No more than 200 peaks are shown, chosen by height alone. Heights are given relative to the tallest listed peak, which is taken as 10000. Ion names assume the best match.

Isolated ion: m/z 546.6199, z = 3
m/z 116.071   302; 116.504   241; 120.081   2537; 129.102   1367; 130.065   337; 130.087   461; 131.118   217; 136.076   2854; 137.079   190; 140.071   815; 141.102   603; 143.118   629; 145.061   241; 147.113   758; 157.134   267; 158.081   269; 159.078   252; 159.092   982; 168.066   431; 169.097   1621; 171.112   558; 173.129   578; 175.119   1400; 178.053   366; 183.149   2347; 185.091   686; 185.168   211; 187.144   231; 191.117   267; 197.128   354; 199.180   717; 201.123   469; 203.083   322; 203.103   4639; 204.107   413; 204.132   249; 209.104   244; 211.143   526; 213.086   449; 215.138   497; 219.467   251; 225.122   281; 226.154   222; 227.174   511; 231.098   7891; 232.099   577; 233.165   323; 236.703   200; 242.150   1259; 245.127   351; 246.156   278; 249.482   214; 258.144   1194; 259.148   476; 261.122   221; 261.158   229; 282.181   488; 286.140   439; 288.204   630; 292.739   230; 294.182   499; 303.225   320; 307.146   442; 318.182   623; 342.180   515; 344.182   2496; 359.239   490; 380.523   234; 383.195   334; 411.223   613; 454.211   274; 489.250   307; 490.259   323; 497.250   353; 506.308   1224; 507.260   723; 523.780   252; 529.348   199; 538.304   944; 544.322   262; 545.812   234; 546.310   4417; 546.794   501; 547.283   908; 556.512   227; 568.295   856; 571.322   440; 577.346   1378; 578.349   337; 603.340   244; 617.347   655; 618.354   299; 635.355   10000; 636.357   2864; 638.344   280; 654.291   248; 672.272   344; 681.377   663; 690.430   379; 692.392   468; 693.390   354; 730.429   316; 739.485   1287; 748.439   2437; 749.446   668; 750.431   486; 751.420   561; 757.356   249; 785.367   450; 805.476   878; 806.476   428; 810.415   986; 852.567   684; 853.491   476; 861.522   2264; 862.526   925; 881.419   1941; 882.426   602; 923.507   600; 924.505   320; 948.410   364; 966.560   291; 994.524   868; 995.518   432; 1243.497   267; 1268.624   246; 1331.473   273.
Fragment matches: 175.12 [y_1 +R] | 246.16 [y_2 +A] | 359.24 [y_3 +L] | 506.31 [y_4 +F] | 577.35 [y_5 +A] | 690.43 [y_6 +L] | 853.49 [y_7 +Y] | 672.27 [b_6] | 948.41 [b_8 +LY] | 120.08 [imm. F] | 136.08 [imm. Y] | 137.08 [imm. Y isotope] | 578.35 [y_5 isotope]
Shortlist:
#1 YNEGHALYLAFLAR (0.90)
Elemental formula: C77H112N20O20
Calculated monoisotopic mass: 1636.8362 Da
Precursor mass error: +1.0 ppm
Explained intensity: 12%
Protein match: Ras-specific guanine nucleotide-releasing factor 2 (RASGRF2, O14827)
Species: Homo sapiens
Precursor neutral mass: 1636.838 Da

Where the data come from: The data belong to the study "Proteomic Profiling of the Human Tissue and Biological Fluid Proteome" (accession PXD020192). Sample species: Homo sapiens. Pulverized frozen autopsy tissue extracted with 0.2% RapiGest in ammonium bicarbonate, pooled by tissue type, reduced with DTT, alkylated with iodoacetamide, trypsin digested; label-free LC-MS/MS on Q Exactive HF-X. Experimental condition: material: frontal cortex; clinical group: normal. The proteins were cleaved with trypsin. These are HCD spectra.